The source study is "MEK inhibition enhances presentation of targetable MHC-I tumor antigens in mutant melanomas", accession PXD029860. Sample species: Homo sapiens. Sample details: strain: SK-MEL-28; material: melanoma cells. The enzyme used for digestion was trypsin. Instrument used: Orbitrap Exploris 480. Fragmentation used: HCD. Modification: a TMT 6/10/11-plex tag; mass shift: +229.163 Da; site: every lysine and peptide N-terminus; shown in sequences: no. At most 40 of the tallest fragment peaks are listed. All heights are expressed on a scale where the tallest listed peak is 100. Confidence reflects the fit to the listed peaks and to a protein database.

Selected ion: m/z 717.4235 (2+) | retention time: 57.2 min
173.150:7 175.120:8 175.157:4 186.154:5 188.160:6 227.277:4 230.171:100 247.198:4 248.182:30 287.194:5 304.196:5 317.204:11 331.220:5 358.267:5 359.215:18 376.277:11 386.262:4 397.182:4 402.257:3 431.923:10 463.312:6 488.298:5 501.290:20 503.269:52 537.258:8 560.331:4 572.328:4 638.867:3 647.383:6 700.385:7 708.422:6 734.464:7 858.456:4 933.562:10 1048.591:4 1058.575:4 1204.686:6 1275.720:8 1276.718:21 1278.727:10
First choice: GVDAQGTLSK 99%
Monoisotopic mass: 1432.8291 Da; Error: +2.3 ppm; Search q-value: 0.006; Protein match: Myelin basic protein (MBP, P02686); Position in protein: 277-286; Precursor neutral mass: 1432.832 Da
What each peak is: intact tag at 230.17 | b1 at 287.19 | a2 at 358.27 | y1 at 376.28 | b2 at 386.26 | y2 at 463.31 | b3 at 501.29 | b4 at 572.33 | b5 at 700.39 | p-H2O^2 at 708.42 | y5 at 734.46 | b7 at 858.46 | y7 at 933.56 | y8 at 1048.59 | b9 at 1058.58